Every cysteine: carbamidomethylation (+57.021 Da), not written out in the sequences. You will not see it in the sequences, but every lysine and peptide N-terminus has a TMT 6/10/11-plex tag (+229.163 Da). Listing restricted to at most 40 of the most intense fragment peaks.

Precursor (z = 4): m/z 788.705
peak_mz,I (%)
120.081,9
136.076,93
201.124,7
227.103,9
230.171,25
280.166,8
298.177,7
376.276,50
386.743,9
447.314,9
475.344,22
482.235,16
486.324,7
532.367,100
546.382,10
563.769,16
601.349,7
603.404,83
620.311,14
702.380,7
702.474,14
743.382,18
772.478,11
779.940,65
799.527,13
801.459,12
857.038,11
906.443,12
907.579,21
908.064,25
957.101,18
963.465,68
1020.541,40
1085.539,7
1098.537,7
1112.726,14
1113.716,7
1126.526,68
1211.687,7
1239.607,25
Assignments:
| m/z | ion |
|---|---|
| 376.276 | y1 |
| 475.344 | y2 |
| 532.367 | y3 |
| 603.404 | y4 |
| 702.474 | y5 |
| 1112.726 | y9 |
| 799.527 | y11^2+ |
| 857.038 | y12^2+ |
| 957.101 | y14^2+ |
| 743.382 | b5 |
| 906.443 | b6 |
| 963.465 | b7 |
| 1126.526 | b8 |
| 1239.607 | b9 |
| 1020.541 | b14^2+ |
| 1098.537 | a8 |
| 201.124 | int. VT |
| 280.166 | int. PLS-H2O |
| 298.177 | int. PLS |
| 486.324 | int. QK |
| 601.349 | int. DQK |
| 136.076 | imm Y |
| 230.171 | tag ion |
Top hit: PSAEEYGYIVTDQKPLSLVAGVK 0.99
Chemical formula: C136[13C]12H238N29[15N]3O42 | Explained intensity: 74% | Bonds covered: 13 of 22 | Order not fixed by the main ion series: P1-E5, V10-T11, Q13-K14, P15-L18

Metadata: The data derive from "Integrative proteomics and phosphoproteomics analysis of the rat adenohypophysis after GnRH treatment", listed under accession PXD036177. Sampled organism(s): Rattus norvegicus. Conditions of this sample: material: adenohypophysis; multiplexed conditions: negative control and GnRH (gonadorelin) treated. The peptides result from digestion with trypsin. Tandem mass spectra were obtained on Q Exactive HF by means of HCD fragmentation.